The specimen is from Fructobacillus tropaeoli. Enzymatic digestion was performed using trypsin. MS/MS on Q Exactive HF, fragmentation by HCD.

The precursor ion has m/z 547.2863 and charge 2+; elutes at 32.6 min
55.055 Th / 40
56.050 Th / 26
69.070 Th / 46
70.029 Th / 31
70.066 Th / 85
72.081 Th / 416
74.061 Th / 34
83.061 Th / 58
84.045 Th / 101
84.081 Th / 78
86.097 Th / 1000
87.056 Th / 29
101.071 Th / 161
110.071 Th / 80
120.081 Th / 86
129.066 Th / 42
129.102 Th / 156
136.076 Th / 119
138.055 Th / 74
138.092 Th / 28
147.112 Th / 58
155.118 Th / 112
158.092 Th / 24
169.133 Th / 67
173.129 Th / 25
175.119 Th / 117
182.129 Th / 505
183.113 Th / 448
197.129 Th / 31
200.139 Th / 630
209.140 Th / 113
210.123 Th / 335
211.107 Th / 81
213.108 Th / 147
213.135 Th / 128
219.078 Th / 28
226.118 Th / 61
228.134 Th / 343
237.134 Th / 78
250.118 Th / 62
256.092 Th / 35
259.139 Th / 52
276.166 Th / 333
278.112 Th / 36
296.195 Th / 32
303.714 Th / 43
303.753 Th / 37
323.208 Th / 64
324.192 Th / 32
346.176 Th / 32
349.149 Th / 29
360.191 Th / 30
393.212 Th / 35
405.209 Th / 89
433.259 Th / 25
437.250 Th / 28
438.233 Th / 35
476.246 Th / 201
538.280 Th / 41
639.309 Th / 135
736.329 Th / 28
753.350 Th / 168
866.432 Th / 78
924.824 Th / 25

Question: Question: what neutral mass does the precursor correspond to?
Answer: In daltons, 1092.558, from (m/z − 1.00728) × 2.

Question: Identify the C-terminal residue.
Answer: Arginine, R.

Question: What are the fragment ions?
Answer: 175.119 [y1], 276.166 [y2], 405.209 [y3], 476.246 [y4], 639.309 [y5], 753.350 [y6], 866.432 [y7], 228.134 [b2], 158.092 [y1-NH3], 259.139 [y2-NH3], 736.329 [y6-NH3], 210.123 [b2-H2O], 211.107 [b2-NH3], 323.208 [b3-H2O], 324.192 [b3-NH3], 437.250 [b4-H2O], 438.233 [b4-NH3], 101.071 [a1], 200.139 [a2], 538.280 [precursor-H2O^2], 250.118 [internal NY-CO], 278.112 [internal NY], 349.149 [internal NYA], 72.081 [immonium V], 74.061 [immonium T], 84.045 [immonium E-H2O], 86.097 [immonium L/I], 87.056 [immonium N], 136.076 [immonium Y]

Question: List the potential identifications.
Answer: QVINYAETR
ID confidence: 0.99
Other possibilities: none close

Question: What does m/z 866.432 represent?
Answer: At m/z 866.432: y7, corresponding to the last 7 residues (INYAETR), charge 1+.

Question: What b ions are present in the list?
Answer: b2.

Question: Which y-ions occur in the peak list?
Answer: y1, y2, y3, y4, y5, y6 and y7.

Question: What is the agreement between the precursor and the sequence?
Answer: The mass error is +1.5 ppm, as the calculated m/z is 547.2855.